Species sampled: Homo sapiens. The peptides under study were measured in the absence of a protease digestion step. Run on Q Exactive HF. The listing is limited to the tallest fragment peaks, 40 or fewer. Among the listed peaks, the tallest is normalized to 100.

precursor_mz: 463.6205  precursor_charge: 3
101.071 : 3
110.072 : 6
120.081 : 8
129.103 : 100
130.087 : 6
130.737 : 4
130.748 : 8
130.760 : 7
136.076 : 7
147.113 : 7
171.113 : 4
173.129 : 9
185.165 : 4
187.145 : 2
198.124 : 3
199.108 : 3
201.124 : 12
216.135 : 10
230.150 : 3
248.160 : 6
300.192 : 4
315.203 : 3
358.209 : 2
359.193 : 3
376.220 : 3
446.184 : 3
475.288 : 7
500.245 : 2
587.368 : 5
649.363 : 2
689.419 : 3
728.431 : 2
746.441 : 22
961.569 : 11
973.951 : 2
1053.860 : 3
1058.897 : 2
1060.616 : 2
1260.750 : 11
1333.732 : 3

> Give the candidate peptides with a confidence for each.
KSLVSKGTLVQTK
Confidence in the match: confident, 99%

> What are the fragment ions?
imm Q: 101.071
y1-H2O: 129.103
y1-NH3: 130.087
y1: 147.113
b2-H2O: 198.124
b2-NH3: 199.108
b2: 216.135
y2-H2O: 230.150
y2: 248.160
internal SLV: 300.192
internal VSK: 315.203
y3-H2O: 358.209
y3-NH3: 359.193
y3: 376.220
y4: 475.288
y11²⁺: 587.368
y6: 689.419
y7-H2O: 728.431
y7: 746.441
y9: 961.569
y12: 1260.750